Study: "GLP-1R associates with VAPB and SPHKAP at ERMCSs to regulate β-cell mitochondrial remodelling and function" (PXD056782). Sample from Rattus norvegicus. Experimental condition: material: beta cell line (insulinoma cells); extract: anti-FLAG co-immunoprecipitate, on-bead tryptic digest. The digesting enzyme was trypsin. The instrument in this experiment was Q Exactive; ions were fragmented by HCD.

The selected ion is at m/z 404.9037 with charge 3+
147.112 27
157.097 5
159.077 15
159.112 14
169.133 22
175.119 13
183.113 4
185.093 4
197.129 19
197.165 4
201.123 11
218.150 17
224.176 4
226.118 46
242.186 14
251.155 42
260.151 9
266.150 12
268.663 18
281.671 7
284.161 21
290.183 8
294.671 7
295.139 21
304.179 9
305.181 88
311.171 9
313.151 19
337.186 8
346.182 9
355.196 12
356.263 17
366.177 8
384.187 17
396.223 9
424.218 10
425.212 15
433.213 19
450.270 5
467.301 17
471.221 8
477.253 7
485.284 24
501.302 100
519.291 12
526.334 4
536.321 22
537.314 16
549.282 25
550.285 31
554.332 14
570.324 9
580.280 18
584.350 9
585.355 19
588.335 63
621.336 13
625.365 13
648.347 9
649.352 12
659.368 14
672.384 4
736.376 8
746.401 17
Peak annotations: 147.112: y1 +K; 218.150: y2 +A; 305.181: y3 +S; 501.302: y5 +PV; 251.155: y5++; 588.335: y6 +S; 294.671: y6++; 659.368: y7 +A; 746.401: y8 +S; 242.186: b2 +KL; 467.301: b4 +PQ; 554.332: b5 +S; 625.365: b6 +A; 201.123: y2-NH3; 570.324: y6-H2O; 477.253: y10-H2O++; 224.176: b2-H2O; 450.270: b4-NH3; 536.321: b5-H2O; 268.663: b5-H2O++; 304.179: b6-H2O++; 396.223: b8-H2O++; 526.334: a5; 157.097: int(SP-CO); 159.077: int(SA); 169.133: int(PV-CO); 185.093: int(SP); 197.129: int(PV); 226.118: int(PQ); 266.150: int(SPV-H2O); 284.161: int(SPV); 295.139: int(PQS-H2O); 313.151: int(PQS); 355.196: int(ASPV); 384.187: int(PQSA); 471.221: int(PQSAS)
Candidates:
1. KLPQSASPVSAK	near certain
Precursor mass error: +1.6 ppm; Share of listed intensity explained: 68%; Residues the ladder does not order: K1-L2, P3-Q4, P8-V9